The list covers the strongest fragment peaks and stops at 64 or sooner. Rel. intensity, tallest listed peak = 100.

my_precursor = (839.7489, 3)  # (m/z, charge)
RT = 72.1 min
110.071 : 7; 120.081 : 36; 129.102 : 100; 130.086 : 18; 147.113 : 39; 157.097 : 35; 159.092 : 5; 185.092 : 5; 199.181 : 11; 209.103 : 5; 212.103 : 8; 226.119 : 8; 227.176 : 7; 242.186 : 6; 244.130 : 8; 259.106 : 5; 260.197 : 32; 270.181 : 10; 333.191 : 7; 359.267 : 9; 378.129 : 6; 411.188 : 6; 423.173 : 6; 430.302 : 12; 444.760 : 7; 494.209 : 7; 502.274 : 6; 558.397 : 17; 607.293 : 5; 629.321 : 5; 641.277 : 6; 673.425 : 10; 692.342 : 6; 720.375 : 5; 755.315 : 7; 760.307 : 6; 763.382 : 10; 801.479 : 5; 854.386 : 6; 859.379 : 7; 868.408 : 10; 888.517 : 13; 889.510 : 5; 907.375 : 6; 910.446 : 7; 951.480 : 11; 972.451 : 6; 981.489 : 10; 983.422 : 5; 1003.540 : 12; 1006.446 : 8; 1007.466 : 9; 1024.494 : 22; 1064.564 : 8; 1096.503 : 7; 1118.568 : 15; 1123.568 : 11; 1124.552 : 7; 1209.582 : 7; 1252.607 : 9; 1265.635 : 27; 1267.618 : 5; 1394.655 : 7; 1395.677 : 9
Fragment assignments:
147.113,y1 +K
260.197,y2 +L
359.267,y3 +V
430.302,y4 +A
558.397,y5 +K
673.425,y6 +D
801.479,y7 +Q
888.517,y8 +S
444.760,y8++
1003.540,y9 +D
502.274,y9++
1118.568,y10 +D
1265.635,y11 +F
157.097,b1 +(carb)-I
270.181,b2 +L
692.342,b6
763.382,b7 +A
910.446,b8 +F
1024.494,b9 +N
1123.568,b10 +V
1252.607,b11 +E
130.086,y1-NH3
1007.466,b9-NH3
129.102,a1
242.186,a2
209.103,internal-HA
244.130,internal-DK
378.129,internal-FDD
423.173,internal-NNGH
110.071,immonium H
120.081,immonium F
Rank 1: (carb)-ILNNGHAFNVEFDDSQDKAVLK
ID confidence: 99%
Modified residues: carbamylation on the N-terminus | Molecular formula: C110H169N31O37 | Share of listed intensity explained: 69% | Backbone bonds with an ion: 18 of 21 | Source protein: Carbonic anhydrase 2 (CA2, P00918) | Location: 59-80 | Organism: Homo sapiens

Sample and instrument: In terms of species, the sample is from Homo sapiens. The digest was prepared with trypsin. Fragmentation method: HCD.